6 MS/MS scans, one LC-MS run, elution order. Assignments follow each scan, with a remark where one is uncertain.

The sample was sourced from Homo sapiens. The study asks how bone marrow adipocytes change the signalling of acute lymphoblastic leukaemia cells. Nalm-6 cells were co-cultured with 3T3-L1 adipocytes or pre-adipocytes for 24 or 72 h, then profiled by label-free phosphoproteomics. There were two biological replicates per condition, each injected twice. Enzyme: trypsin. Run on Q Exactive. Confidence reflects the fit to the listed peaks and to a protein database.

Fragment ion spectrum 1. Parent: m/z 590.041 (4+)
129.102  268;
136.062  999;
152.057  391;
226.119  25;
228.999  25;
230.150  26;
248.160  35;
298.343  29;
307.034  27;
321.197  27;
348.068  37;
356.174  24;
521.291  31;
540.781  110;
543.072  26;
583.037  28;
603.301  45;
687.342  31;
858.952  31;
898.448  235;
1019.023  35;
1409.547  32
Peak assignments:
y2 248.16
y5 603.30
y8 898.45
b2 230.15
y1-H2O 129.10
Best hit: TKPTQAAGPSS(+79.97)PQKPPTPEETK [about even, 40%] / TKPTQAAGPS(+79.97)SPQKPPTPEETK [less likely, 10%]

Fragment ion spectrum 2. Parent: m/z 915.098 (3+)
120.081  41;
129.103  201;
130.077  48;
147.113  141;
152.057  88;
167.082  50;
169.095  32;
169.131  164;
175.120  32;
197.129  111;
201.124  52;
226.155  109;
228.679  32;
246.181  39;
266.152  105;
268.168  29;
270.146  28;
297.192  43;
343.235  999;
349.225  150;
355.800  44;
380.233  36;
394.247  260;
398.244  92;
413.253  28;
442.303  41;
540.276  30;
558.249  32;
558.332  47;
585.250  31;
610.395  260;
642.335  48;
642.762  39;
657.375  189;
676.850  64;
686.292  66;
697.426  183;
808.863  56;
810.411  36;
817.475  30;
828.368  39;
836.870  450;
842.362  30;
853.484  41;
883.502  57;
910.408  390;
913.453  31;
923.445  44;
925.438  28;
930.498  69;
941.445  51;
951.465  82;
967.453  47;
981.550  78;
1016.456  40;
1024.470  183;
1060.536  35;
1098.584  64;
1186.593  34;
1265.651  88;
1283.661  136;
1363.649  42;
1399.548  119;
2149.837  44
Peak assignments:
y1 147.11
y2 246.18
y3 343.24
y4 442.30
y6 610.40
y7 697.43
y8 883.50
y10 1098.58
b2 226.16
b4 394.25
b9 951.47
b10^2 540.28
y1-H2O 129.10
y6-NH3^2 297.19
y12-NH3 1265.65
b7-H3PO4 657.38
b9-H3PO4 853.48
b10-H3PO4 981.55
b13-H3PO4 1363.65
internal PV 197.13
internal PPA 266.15
internal PAV 268.17
internal PPS(+79.97)PVQ 686.29
Best hit: KPPAPPS(+79.97)PVQSQS(+79.97)PSTNWSPAVPVK [about even, 45%] / KPPAPPS(+79.97)PVQSQSPS(+79.97)TNWSPAVPVK [about even, 40%] / KPPAPPS(+79.97)PVQSQSPST(+79.97)NWSPAVPVK [less likely, 5%]

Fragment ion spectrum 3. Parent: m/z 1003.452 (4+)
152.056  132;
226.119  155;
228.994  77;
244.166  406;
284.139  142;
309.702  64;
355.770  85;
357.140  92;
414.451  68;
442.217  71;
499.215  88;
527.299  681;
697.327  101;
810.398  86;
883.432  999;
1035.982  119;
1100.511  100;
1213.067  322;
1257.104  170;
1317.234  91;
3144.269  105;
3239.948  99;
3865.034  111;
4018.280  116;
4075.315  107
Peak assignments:
y2 244.17
y4 527.30
y8 883.43
y8^2 442.22
y20^2 1035.98
y21^2 1100.51
y23^2 1213.07
b6-H2O 499.22
b8-H2O 697.33
b9-H2O 810.40
internal PQ 226.12
internal PW 284.14
internal GSDP 357.14
Best hit: GLSGSDPTLNYNSLS(+79.97)PQEGPPNHSTSQGPQPGSDPWPK [less likely, 20%] / GLS(+79.97)GSDPTLNYNSLSPQEGPPNHSTSQGPQPGSDPWPK [less likely, 10%] / GLSGS(+79.97)DPTLNYNSLSPQEGPPNHSTSQGPQPGSDPWPK [less likely, 10%] / GLSGSDPTLNYNS(+79.97)LSPQEGPPNHSTSQGPQPGSDPWPK [less likely, 5%]

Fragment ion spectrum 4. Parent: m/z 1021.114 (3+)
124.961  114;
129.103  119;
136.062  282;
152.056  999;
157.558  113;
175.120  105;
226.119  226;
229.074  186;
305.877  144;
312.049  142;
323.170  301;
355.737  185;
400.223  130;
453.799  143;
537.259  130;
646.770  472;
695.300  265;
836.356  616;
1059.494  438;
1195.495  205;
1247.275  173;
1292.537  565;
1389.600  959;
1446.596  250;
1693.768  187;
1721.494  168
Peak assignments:
y1 175.12
y7 836.36
y10 1195.50
y11 1292.54
y11^2 646.77
y12 1389.60
y12^2 695.30
y13 1446.60
internal PAG 226.12
Best hit: GAINM(+15.99)GDAFSPAPAGNQGPPPMMGMNMNNR [about even, 60%]

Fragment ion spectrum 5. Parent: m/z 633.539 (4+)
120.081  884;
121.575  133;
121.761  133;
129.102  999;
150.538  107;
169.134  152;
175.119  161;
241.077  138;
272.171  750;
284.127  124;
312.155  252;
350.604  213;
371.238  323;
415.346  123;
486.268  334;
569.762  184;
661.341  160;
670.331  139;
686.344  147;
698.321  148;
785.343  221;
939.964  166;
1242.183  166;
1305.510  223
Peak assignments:
y1 175.12
y2 272.17
y3 371.24
y4 486.27
y7-H3PO4 785.34
y11-H3PO4 1305.51
internal PVD 312.16
F immonium 120.08
Best hit: KLPVDSVFNKFEDEDS(+79.97)DDVPR [highly likely, 85%] / KLPVDS(+79.97)VFNKFEDEDSDDVPR [less likely, 5%]
Matched intensity: 49%
Stretches of unproven order: K1-D17

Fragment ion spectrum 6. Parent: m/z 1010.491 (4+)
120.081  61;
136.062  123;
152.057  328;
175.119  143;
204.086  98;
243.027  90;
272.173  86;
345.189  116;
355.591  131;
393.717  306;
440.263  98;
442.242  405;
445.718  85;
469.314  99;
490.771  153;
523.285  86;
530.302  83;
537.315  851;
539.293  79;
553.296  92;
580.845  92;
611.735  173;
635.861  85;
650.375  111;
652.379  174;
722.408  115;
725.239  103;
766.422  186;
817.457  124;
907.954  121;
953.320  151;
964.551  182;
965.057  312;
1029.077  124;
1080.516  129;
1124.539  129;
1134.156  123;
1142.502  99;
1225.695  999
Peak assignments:
y1 175.12
y4 440.26
y5 537.32
y8 766.42
b7^2 345.19
b8^2 393.72
b9^2 442.24
b10^2 490.77
b11^2 539.29
b13^2 652.38
b18^2 907.95
b15-H2O^2 722.41
Best hit: GSPPRPPPPPPLLGTVSS(+79.97)PSSS(+79.97)PTHLWTGEVSAAPPPAR [less likely, 15%] / GSPPRPPPPPPLLGTVSS(+79.97)PSSSPTHLWT(+79.97)GEVSAAPPPAR [less likely, 5%] / GSPPRPPPPPPLLGTVSSPSSS(+79.97)PTHLWT(+79.97)GEVSAAPPPAR [less likely, 5%] / GSPPRPPPPPPLLGT(+79.97)VSSPSSS(+79.97)PTHLWTGEVSAAPPPAR [less likely, 5%]